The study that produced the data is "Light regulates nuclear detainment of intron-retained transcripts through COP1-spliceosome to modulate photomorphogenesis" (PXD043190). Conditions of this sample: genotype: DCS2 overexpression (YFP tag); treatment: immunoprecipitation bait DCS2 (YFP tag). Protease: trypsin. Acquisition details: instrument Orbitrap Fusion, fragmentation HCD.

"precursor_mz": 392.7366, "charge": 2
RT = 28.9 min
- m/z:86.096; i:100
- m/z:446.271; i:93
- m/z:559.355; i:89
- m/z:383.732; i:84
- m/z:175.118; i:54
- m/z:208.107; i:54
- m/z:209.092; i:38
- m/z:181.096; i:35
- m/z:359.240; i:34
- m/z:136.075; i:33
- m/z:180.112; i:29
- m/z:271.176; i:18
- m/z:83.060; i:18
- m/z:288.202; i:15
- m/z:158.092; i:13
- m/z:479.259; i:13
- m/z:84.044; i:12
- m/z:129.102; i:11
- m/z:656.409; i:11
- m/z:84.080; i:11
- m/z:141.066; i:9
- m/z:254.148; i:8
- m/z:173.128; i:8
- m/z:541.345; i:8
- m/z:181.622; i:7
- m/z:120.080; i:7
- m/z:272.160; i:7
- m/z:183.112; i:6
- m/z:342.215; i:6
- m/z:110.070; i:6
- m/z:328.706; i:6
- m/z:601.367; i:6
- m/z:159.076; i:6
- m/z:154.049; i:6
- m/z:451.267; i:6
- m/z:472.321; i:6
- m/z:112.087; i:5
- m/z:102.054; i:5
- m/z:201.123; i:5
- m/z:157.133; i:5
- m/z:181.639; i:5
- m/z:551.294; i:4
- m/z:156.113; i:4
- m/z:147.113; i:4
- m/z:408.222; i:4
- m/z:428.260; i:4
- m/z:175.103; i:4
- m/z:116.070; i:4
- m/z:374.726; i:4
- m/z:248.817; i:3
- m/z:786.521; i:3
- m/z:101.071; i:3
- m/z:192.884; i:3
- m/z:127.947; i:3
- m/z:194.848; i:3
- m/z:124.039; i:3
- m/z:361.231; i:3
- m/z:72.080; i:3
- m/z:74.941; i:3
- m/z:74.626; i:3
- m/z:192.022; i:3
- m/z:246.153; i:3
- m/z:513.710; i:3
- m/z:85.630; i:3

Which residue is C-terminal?
That is arginine (R).

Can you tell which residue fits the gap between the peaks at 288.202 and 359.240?
With a residue mass of 71.037, alanine (A) matches the gap of 71.038.

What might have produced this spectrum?
QPLSAIR
Confidence: secure

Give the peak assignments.
imm. Q-NH3	84.044
imm. L/I	86.096
a1	101.071
imm. R-NH3	112.087
internal SA-H2O	141.066
y1-NH3	158.092
internal SA	159.076
internal LS-CO	173.128
y1	175.118
internal LS-H2O	183.112
internal LS	201.123
b2-H2O	208.107
b2-NH3	209.092
internal LSA-H2O	254.148
y2-NH3	271.176
internal LSA	272.160
y2	288.202
y6²⁺	328.706
y3-NH3	342.215
y3	359.240
precursor-H2O²⁺	383.732
b4-H2O	408.222
y4-H2O	428.260
y4	446.271
b5-H2O	479.259
y5-H2O	541.345
y5	559.355
y6	656.409

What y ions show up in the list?
y1, y2, y3, y4, y5 and y6.

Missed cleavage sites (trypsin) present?
Missed sites: 0.

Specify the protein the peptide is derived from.
YlmG homolog protein 1-1, chloroplastic (YLMG1-1, Q9SRS3), residues 182 to 188; it is shared, with other genes numbering 7.